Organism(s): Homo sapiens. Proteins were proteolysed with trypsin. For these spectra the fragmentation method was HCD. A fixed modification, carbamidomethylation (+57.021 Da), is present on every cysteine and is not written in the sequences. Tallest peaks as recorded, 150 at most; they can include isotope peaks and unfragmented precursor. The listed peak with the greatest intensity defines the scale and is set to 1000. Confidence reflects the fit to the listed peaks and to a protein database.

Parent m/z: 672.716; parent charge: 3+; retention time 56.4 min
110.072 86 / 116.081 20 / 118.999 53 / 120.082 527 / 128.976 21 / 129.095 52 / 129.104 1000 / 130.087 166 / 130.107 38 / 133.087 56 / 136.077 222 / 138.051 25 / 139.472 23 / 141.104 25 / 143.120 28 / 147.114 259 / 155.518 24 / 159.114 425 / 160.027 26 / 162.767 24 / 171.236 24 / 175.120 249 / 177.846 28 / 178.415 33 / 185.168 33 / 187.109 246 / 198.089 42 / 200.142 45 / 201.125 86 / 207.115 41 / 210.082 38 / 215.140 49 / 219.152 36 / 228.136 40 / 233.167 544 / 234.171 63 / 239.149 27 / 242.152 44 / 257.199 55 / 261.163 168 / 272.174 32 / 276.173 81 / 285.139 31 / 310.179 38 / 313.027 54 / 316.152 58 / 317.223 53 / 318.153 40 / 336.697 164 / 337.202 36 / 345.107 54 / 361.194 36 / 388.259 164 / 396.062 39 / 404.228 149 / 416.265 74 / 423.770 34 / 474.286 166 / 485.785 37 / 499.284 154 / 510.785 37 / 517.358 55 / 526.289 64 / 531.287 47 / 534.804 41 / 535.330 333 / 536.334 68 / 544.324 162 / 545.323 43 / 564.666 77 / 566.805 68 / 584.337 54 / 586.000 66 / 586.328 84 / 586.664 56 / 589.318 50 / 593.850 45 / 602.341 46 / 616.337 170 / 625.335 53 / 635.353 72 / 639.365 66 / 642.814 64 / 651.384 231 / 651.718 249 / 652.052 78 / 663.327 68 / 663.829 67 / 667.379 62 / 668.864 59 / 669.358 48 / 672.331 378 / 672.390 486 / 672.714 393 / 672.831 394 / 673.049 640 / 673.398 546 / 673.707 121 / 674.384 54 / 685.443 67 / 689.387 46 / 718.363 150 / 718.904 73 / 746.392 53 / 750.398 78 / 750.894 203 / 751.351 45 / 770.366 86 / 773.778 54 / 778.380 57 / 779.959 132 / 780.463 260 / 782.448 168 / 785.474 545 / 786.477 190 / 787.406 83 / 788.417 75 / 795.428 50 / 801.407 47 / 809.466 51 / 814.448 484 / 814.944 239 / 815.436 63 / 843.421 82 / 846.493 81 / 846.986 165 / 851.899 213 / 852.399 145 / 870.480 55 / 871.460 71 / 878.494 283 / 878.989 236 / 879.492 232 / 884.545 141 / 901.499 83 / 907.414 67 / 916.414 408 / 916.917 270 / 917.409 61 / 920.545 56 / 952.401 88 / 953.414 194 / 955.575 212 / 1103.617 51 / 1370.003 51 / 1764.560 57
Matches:
#1 LFKKYSFM[Oxidation]AVIHFAGLK [very high, 99%]
Formula: C99H150N22O21S; Intensity explained: 51%; Backbone bonds with an ion: 12 of 16; Protein: UDP-glucose 4-epimerase (GALE, Q14376); Residues: 76-92; Species: Homo sapiens; Observed mass: 2015.126 Da; Residues the ladder does not order: L1-F2, S6-M8, G15-L16
Marked peaks: y1-H2O+ (129.104), precursor+++ isotope (673.049), y7+ (785.474), a2+ (233.167), imm. F (120.082), y14++ (814.448), y3++ (159.114), precursor+++ (672.714), y5+ (535.330), y15++ (878.494), y1+ (147.114), precursor-CH4SO+++ isotope (651.718), y14++ isotope (814.944), y15++ isotope (878.989), y15++ 2nd isotope (879.492), precursor-CH4SO+++ (651.384), imm. Y (136.077), y9+ (955.575), y7+ isotope (786.477), b10++ (616.337), y14-CH4SO++ (782.448), b2+ (261.163), y1-NH3+ (130.087), y4+ (388.259), y6++ (336.697), y8+ (884.545), imm. H (110.072), int. FK (276.173), y15-CH4SO++ (846.493), precursor-CH4SO+++ 2nd isotope (652.052), y13++ (750.398), b9++ (566.805), y5+ isotope (536.334), y15+++ (586.000), a2+ isotope (234.171), y12++ (668.864), b4+ (517.358), int. KK (257.199), y3+ (317.223), b8++ (531.287), int. AGL (242.152), int. M[Oxidation]AV (318.153), y1-H2O+ isotope (130.107), y6++ isotope (337.202), int. HF (285.139)